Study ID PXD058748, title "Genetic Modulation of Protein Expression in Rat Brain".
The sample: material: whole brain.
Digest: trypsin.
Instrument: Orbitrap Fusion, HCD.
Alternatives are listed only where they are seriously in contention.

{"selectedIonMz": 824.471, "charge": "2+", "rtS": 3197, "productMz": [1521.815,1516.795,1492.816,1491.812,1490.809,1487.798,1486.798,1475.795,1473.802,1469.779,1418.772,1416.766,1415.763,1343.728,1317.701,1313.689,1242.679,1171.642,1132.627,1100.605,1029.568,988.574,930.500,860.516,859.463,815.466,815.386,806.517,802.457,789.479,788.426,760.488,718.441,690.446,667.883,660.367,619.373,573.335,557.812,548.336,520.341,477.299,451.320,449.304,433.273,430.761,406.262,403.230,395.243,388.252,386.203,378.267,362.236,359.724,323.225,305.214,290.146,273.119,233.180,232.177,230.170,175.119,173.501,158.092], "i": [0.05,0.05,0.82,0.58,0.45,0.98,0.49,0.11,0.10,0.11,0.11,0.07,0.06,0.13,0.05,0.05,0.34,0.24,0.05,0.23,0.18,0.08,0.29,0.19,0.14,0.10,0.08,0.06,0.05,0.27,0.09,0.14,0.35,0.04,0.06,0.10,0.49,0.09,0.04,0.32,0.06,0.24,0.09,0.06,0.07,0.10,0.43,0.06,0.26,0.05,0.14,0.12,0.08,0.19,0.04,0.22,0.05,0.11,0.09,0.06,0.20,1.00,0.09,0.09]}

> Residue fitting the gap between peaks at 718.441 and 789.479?
Gap of 71.038 observed, consistent with residue mass 71.037 for alanine (A).

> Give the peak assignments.
y1+ at 175.119 | y2+ at 290.146 | y3+ at 403.230 | y5+ at 573.335 | y6+ at 660.367 | y7+ at 788.426 | y8+ at 859.463 | y9+ at 930.500 | y10+ at 1029.568 | y11+ at 1100.605 | y12+ at 1171.642 | y13+ at 1242.679 | b1+ at 406.262 | b2+ at 477.299 | b3+ at 548.336 | b4+ at 619.373 | b5+ at 718.441 | b6+ at 789.479 | b7+ at 860.516 | b8+ at 988.574 | b10+ at 1132.627 | y1-NH3+ at 158.092 | y2-NH3+ at 273.119 | y3-NH3+ at 386.203 | a1+ at 378.267 | a2+ at 449.304 | a3+ at 520.341 | a5+ at 690.446 | p-H2O++ at 815.466 | whole tag at 305.214

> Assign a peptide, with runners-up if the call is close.
(+304.21)-TAAAVAAQSGILDR
Chance of being right: 99%

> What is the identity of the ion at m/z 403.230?
The peak at m/z 403.230 belongs to y3+, i.e. the last 3 residues (LDR), charge 1+.

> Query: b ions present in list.
b1, b2, b3, b4, b5, b6, b7, b8 and b10.

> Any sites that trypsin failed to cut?
There are none.